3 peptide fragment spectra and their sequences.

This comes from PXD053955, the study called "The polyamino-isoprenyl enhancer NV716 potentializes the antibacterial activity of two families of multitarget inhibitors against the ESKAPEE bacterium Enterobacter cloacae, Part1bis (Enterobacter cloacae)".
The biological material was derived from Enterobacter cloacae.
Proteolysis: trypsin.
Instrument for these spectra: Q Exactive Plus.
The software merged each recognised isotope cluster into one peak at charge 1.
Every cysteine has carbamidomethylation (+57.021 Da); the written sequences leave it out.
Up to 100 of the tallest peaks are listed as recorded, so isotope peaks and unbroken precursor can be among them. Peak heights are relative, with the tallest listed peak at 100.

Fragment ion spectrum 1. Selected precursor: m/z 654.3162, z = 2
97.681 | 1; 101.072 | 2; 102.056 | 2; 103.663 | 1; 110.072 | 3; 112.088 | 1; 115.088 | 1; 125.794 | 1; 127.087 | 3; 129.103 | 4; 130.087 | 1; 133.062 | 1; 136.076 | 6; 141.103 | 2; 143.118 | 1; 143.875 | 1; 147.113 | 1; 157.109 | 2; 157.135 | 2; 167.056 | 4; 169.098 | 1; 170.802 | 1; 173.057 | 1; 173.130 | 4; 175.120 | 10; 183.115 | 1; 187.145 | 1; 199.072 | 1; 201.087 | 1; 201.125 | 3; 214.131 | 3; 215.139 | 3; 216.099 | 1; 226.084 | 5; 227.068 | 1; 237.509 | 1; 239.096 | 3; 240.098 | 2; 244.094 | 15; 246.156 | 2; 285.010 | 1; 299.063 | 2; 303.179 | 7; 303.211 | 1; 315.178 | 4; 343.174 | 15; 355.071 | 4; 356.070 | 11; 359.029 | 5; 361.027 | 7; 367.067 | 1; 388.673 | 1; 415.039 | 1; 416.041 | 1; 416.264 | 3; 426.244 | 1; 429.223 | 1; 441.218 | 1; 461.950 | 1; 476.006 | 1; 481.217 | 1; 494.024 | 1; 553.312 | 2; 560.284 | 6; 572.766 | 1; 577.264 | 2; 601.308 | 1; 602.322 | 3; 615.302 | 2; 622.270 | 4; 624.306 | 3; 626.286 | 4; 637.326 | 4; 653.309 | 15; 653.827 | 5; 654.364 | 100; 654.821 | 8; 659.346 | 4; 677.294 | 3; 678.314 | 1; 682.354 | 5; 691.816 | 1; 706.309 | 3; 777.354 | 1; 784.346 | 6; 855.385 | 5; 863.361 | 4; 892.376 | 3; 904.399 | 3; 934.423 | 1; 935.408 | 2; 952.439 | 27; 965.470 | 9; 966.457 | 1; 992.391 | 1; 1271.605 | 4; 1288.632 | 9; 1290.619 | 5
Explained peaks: 101.072 imm Q; 102.056 imm E; 112.088 imm R-NH3; 157.109 y1-H2O; 175.120 y1; 214.131 b2; 303.179 y2; 315.178 a3; 343.174 b3; 416.264 y3; 553.312 b5; 602.322 y5; 678.314 a6; 706.309 b6; 777.354 b7; 892.376 b8; 965.470 y8
Likeliest peptide: RGEPLEADIQR with an aluminium ion in place of three protons (+23.958 Da) (unlocalised) (high)

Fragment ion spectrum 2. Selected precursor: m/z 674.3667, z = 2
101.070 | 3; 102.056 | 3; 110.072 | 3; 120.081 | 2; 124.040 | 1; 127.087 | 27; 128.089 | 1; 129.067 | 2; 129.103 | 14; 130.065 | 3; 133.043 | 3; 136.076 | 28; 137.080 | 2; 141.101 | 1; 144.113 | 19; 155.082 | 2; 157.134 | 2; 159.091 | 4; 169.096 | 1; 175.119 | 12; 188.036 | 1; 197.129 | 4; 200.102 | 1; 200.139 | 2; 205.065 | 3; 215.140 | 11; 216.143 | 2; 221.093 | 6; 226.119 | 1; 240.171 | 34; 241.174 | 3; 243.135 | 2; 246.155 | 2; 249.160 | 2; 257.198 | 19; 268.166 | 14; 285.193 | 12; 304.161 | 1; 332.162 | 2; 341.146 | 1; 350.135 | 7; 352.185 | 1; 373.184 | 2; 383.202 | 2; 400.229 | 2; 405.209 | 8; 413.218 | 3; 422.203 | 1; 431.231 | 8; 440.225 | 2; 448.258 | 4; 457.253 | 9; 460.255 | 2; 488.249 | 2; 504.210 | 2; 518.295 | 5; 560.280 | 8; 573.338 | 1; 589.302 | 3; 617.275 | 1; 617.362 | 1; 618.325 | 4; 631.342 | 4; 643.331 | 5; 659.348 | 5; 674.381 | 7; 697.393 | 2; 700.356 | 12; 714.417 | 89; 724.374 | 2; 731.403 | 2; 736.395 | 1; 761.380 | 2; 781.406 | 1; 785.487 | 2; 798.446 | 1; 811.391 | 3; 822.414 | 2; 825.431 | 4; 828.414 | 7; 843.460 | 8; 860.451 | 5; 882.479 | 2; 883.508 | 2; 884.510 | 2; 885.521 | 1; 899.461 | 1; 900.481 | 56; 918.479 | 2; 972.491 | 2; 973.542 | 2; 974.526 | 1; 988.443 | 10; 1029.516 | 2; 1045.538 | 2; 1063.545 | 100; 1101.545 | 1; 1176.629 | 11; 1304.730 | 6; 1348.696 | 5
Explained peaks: 102.056 imm E; 136.076 imm Y; 137.080 imm Y isotope; 144.113 a1; 175.119 y1; 197.129 internal PV; 215.140 internal IT; 216.143 internal IT isotope; 221.093 internal YG; 257.198 a2; 268.166 b2-NH3; 285.193 b2; 304.161 y2; 350.135 internal YGE; 405.209 y3; 431.231 b3-NH3; 448.258 b3; 488.249 b4-NH3; 518.295 y4; 617.362 y5; 697.393 y6-NH3; 714.417 y6; 843.460 y7; 882.479 y8-H2O; 900.481 y8; 1045.538 y9-H2O; 1063.545 y9; 1176.629 y10
Likeliest peptide: K[Carbamyl]LYGEPVITER (high)
PTMs: carbamylation on K1; Error: -0.4 ppm; Explained intensity: 62%; Bond coverage: 10 of 10

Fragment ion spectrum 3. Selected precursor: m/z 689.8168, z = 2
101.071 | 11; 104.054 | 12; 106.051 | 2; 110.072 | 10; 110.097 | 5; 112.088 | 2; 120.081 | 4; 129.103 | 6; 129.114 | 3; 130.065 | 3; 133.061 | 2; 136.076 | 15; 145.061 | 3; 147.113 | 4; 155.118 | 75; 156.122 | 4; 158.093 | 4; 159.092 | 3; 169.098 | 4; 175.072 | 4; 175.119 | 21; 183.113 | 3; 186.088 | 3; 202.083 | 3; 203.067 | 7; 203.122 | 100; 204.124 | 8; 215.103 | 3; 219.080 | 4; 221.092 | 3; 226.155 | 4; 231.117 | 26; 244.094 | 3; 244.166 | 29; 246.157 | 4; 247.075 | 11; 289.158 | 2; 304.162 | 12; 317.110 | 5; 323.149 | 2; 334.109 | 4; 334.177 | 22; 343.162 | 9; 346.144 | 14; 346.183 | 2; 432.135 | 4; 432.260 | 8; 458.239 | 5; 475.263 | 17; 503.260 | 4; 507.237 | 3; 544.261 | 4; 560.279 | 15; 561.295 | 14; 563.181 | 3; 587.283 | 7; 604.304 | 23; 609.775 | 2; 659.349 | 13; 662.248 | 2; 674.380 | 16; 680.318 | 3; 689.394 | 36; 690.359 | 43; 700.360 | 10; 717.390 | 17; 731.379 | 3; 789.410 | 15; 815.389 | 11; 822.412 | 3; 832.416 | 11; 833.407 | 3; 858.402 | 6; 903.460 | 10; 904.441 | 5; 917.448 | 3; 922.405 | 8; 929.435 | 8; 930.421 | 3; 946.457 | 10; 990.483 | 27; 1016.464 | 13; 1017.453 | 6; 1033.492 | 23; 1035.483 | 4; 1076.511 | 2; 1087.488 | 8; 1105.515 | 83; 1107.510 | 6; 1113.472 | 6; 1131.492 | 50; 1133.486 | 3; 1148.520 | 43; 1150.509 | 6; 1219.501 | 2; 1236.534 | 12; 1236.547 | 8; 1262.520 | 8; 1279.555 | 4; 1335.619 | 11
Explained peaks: 104.054 imm M; 112.088 imm R-NH3; 129.114 imm R; 158.093 y1-NH3; 175.072 internal DS-CO; 175.119 y1; 202.083 internal SN; 203.067 internal DS; 203.122 a2; 204.124 a2 isotope; 219.080 internal MD-CO; 231.117 b2; 247.075 internal MD; 304.162 y2; 317.110 internal DSN; 334.109 internal MDS; 343.162 internal NDL; 346.144 b3; 432.135 internal DSND; 458.239 y3-NH3; 475.263 y3; 587.283 y4-NH3; 604.304 y4; 662.248 b6; 700.360 y5-NH3; 717.390 y5; 815.389 y6-NH3; 832.416 y6; 929.435 y7-NH3; 946.457 y7; 1016.464 y8-NH3; 1033.492 y8; 1131.492 y9-NH3; 1148.520 y9; 1279.555 y10
Likeliest peptide: VMDSNDLEK[Carbamyl]ER (high)
PTMs: carbamylation on K9; Error: -0.3 ppm; Explained intensity: 44%; Bond coverage: 10 of 10